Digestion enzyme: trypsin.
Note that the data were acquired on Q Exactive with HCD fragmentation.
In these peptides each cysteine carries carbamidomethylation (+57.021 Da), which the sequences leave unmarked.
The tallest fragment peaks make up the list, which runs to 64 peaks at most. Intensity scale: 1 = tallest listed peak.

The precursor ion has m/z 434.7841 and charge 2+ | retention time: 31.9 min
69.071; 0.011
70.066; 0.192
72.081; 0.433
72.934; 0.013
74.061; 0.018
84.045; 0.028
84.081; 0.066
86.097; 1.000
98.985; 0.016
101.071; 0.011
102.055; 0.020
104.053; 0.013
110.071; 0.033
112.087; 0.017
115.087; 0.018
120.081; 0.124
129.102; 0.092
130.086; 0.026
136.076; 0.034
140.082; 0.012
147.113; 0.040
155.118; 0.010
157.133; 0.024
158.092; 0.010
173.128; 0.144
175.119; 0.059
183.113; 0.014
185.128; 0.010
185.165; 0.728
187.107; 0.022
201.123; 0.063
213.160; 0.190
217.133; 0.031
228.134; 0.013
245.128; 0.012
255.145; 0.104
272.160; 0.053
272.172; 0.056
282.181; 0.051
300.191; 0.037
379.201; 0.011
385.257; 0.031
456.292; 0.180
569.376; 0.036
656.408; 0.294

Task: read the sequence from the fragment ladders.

Neutral mass 867.554 Da (precursor m/z 434.7841, 2+).

Starting from water plus a proton (19.018), the y series reads from the C-terminus:
y1 175.119: +156.101 = R
y2 272.172: +97.053 = P
y3 385.257: +113.085 = L/I
y4 456.292: +71.035 = A
y5 569.376: +113.084 = L/I
y6 656.408: +87.032 = S
The whole peptide (MH+) lies 212.15 above the last y ion, matching possibly L/I + V (order not shown)

b ions read from the N-terminal end; the starting point is a proton (1.007):
b2 213.160: +212.153 = possibly L/I + V (order not shown)
b3 300.191: +87.031 = S

What the steps support is [212.153 Da]SLALPR; they leave the rest open. Read L as L or I.

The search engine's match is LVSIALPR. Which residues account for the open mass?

212.153: LV, 212.152 by calculation
The whole peptide comes to 867.554 Da, against 867.554 measured.

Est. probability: 99%
Assignments: y1 = 175.119 | y2 = 272.172 | y3 = 385.257 | y4 = 456.292 | y5 = 569.376 | y6 = 656.408 | b2 = 213.160 | b3 = 300.191 | y1-17 = 158.092 | y2-17 = 255.145 | b3-18 = 282.181 | a2 = 185.165 | internal IA-28 = 157.133 | internal SI-28 = 173.128 | internal SI-18 = 183.113 | internal IA = 185.128 | internal VS = 187.107 | internal SI = 201.123 | internal SIA = 272.160 | imm(P) = 70.066 | imm(V) = 72.081 | imm(L/I) = 86.097 | imm(R-17) = 112.087